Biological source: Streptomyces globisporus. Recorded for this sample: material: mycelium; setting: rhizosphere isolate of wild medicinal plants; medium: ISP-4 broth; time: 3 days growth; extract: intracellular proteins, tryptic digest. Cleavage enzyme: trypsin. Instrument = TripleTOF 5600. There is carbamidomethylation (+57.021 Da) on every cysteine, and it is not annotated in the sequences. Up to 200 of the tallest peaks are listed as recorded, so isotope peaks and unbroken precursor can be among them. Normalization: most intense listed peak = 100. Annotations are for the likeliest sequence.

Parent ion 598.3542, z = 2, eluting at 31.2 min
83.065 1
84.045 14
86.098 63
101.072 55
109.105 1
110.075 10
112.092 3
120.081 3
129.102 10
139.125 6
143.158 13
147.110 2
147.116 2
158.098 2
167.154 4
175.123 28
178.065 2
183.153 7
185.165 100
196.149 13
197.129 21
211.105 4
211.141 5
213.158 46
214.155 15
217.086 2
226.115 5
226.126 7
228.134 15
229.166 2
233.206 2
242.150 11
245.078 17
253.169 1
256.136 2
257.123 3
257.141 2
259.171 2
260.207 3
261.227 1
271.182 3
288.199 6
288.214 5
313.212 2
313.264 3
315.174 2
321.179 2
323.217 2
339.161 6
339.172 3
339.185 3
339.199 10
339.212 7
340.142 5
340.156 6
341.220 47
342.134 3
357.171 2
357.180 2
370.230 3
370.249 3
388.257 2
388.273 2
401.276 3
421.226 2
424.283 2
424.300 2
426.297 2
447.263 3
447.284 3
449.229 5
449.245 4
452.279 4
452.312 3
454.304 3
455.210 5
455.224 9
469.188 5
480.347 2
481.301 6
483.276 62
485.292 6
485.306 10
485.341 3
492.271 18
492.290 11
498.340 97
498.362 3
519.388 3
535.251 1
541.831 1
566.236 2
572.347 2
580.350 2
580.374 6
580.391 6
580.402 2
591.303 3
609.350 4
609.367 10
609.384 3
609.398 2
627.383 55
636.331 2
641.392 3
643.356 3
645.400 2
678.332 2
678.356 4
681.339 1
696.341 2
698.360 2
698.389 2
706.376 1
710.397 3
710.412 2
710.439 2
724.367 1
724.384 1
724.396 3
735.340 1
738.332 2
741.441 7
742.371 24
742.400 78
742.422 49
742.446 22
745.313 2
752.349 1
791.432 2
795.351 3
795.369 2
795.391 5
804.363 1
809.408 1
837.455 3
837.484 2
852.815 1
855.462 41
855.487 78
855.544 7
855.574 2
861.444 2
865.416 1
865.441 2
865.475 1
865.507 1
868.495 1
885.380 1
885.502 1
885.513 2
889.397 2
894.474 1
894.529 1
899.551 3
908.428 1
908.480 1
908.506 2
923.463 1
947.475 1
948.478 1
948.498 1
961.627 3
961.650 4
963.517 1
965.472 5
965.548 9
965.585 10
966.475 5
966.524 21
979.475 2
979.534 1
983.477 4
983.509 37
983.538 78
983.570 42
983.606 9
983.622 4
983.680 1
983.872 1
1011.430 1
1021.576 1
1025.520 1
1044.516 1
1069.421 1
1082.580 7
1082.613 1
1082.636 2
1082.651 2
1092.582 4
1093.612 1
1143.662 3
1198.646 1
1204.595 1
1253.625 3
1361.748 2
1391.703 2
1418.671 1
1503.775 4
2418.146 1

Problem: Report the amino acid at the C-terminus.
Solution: Arginine, R.

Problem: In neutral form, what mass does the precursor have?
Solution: Multiplying (m/z − 1.00728) by 2 gives a neutral mass of 1194.694 Da.

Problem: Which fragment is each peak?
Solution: 185.165 -> a2, 498.340 -> y4, 983.538 -> y8, 742.400 -> y6, 855.487 -> y7, 86.098 -> imm. L/I, 483.276 -> y8-H2O++, 627.383 -> y5, 341.220 -> b3, 213.158 -> b2, 966.524 -> y8-NH3, 492.271 -> y8++, 228.134 -> internal VQ, 214.155 -> internal QI-CO, 84.045 -> imm. E-H2O, 242.150 -> internal QI, 609.367 -> y5-H2O, 965.548 -> y8-H2O, 481.301 -> y4-NH3, 288.199 -> y2, 455.210 -> internal IDEP, 211.141 -> internal PL, 724.396 -> y6-H2O, 401.276 -> y3, 454.304 -> b4, 357.171 -> internal QID, 908.506 -> b8, 698.360 -> b6, 837.484 -> y7-H2O, 681.339 -> b6-NH3, 1082.613 -> y9, 1021.576 -> b9

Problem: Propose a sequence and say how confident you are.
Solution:
#1 LVQIDEPLLR	0.99

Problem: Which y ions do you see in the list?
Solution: y2, y3, y4, y5, y6, y7, y8 and y9.

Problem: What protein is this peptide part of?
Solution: Probable M18 family aminopeptidase 2 (apeB, A0ABN8V9X9), residues 143 to 152.